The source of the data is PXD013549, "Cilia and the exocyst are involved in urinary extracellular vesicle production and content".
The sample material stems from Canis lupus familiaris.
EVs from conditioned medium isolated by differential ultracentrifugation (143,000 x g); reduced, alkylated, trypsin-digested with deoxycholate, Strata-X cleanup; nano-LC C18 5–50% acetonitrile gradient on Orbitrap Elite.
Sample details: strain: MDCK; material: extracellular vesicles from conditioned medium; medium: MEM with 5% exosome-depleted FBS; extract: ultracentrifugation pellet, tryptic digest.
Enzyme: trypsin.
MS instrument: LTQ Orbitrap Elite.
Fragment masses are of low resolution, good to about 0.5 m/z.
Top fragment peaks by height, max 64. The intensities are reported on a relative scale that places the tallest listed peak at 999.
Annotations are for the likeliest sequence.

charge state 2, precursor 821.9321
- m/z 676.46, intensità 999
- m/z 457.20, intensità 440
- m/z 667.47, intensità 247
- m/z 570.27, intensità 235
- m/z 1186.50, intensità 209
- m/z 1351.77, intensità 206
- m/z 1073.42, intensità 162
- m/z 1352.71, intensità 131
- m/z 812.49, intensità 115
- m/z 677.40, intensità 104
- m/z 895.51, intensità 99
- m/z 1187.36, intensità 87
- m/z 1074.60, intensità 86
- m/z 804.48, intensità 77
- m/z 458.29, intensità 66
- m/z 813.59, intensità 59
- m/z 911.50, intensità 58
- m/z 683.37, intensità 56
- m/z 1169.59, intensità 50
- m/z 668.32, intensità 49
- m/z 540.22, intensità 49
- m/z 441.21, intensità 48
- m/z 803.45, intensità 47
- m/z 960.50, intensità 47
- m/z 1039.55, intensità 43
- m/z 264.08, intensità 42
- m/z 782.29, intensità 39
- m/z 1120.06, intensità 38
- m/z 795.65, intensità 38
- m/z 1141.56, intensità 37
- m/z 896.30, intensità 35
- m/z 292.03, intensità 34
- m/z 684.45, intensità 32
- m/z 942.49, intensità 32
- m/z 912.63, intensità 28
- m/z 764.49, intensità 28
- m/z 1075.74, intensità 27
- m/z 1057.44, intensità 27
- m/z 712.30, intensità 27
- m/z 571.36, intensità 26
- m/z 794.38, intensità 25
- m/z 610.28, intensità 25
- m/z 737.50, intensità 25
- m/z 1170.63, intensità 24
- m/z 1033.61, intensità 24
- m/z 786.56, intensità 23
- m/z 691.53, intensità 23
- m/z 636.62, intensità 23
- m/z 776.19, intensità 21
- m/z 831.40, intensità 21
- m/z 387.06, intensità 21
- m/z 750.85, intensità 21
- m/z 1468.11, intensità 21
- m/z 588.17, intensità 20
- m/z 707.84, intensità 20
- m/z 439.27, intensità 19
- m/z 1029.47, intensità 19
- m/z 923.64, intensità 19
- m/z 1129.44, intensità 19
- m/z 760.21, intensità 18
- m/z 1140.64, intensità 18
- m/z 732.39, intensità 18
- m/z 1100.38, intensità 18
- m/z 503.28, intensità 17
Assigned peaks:
m/z 457.20: y4
m/z 570.27: y5
m/z 683.37: y6
m/z 812.49: y7
m/z 911.50: y8
m/z 1039.55: y9
m/z 1140.64: y10
m/z 1351.77: y12
m/z 676.46: y12^2
m/z 292.03: b2
m/z 503.28: b4
m/z 732.39: b6
m/z 831.40: b7
m/z 960.50: b8
m/z 1073.42: b9
m/z 1186.50: b10
m/z 439.27: y4-H2O
m/z 794.38: y7-H2O
m/z 667.47: y12-H2O^2
m/z 942.49: b8-H2O
m/z 1169.59: b10-NH3
m/z 264.08: a2
m/z 803.45: a7
m/z 458.29: y4 13C
m/z 571.36: y5 13C
m/z 684.45: y6 13C
m/z 813.59: y7 13C
m/z 912.63: y8 13C
m/z 1074.60: b9 13C
m/z 1170.63: b10-NH3 13C
m/z 1187.36: b10 13C
m/z 1352.71: y12 13C
Top hit: [+57.0215]-YAPNTQVEILPQGR, 85%
Molecular formula: C72H115N21O23 | Calculated mass: 1641.8475 Da | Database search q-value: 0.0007